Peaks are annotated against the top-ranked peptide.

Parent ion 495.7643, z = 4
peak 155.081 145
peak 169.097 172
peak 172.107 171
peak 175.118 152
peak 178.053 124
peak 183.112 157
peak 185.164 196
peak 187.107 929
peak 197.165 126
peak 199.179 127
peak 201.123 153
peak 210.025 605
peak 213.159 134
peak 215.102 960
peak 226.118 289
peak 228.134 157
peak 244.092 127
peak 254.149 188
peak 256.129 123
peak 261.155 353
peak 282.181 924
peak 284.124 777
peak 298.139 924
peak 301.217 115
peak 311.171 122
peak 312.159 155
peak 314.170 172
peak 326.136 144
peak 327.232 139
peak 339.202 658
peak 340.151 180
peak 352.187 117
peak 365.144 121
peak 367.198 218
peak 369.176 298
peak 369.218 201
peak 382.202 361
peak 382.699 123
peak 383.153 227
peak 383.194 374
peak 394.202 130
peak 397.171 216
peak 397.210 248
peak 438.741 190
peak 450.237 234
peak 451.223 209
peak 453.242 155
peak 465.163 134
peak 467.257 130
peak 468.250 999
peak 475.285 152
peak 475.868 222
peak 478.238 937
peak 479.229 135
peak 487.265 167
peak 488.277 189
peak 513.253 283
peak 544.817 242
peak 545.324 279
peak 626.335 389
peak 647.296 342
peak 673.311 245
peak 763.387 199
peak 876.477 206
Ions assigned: 175.118 is y1 | 382.202 is y6^2 | 438.741 is y7^2 | 465.163 is b4 | 488.277 is y8^2 | 513.253 is y4 | 544.817 is y9^2 | 545.324 is y9^2 iso1 | 626.335 is y5 | 763.387 is y6 | 876.477 is y7
Proposed sequence: N(+0.98)SFN(+0.98)ISNLLVLHLSHNR
Assignment confidence: favoured
Also possible: N(+0.98)SFNISN(+0.98)LLVLHLSHNR, outside chance; NSFN(+0.98)ISN(+0.98)LLVLHLSHNR, outside chance
The doubt is over which residue is modified.

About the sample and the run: The sample analysed here came from Homo sapiens. Sample conditions: material: decellularized lung tissue. The protease used was trypsin. The fragmentation method was HCD, and the measurements were made on Orbitrap Fusion Lumos.